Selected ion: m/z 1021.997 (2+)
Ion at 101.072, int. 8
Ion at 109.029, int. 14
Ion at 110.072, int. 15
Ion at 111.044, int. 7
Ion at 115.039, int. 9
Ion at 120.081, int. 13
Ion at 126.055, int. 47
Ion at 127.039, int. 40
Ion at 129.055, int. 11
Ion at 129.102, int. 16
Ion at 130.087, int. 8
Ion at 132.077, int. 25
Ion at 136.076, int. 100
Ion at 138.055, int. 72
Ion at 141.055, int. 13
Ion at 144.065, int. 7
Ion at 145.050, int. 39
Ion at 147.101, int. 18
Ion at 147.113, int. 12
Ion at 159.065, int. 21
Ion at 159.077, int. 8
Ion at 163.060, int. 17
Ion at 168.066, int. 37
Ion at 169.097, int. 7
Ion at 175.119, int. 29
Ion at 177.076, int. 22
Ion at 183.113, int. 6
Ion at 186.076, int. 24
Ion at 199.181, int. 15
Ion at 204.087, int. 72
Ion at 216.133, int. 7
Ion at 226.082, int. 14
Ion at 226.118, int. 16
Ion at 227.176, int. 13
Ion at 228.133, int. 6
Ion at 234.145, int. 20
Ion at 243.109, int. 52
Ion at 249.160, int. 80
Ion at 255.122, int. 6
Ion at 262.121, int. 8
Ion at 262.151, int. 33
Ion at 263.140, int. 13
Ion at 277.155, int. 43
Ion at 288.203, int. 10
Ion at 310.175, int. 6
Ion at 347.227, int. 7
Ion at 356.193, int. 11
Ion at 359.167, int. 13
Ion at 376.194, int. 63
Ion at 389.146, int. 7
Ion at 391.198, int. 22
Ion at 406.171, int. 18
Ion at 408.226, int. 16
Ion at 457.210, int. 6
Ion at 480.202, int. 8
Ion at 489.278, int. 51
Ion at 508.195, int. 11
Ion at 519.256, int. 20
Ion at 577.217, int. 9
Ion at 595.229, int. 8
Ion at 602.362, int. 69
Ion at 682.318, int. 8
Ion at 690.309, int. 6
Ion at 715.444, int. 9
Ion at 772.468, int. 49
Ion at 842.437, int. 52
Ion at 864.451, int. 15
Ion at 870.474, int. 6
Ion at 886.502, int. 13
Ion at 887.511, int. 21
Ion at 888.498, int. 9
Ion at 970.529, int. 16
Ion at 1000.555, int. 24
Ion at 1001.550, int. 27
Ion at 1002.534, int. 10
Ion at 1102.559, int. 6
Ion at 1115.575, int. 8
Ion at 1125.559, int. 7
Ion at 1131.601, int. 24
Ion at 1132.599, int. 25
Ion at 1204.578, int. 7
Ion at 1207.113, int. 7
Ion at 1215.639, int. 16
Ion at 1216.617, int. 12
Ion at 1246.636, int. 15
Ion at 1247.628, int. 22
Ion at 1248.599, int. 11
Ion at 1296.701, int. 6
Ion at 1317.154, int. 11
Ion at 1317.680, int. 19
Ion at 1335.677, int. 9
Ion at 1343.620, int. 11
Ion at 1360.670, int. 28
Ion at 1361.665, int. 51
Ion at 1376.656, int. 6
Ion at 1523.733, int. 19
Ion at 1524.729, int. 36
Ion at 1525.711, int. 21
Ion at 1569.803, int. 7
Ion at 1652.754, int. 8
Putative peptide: YLNQYNDMNNGILLNSR with an M+1 precursor
Confidence: 90%
Modifications: none | Chemical formula: C87H136N26O29S | Intensity explained: 42% | Bond coverage: 13 of 16 | Precursor neutral mass: 2041.979 Da (M+1 peak) | Order taken from the database: Y1-L2, N6-D7
Assigned peaks: 101.072 = imm. Q, 136.076 = imm. Y, 175.119 = y1, 249.160 = a2, 262.151 = y2, 277.155 = b2, 356.193 = LNQ internal, 359.167 = y3-NH3, 376.194 = y3, 391.198 = b3, 406.171 = NQY internal, 489.278 = y4, 519.256 = b4, 602.362 = y5, 682.318 = b5, 715.444 = y6, 772.468 = y7, 1000.555 = y9, 1001.550 = y9 iso1, 1131.601 = y10, 1132.599 = y10 iso1, 1360.670 = y12, 1361.665 = y12 iso1, 1523.733 = y13, 1524.729 = y13 iso1

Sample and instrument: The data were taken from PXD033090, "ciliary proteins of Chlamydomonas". The sample is from Chlamydomonas reinhardtii. Sample conditions: strain: 21gr (CC-1690, mt+); genotype: wild type; material: cilia. Digestion was done with trypsin. Instrument: Q Exactive HF, HCD.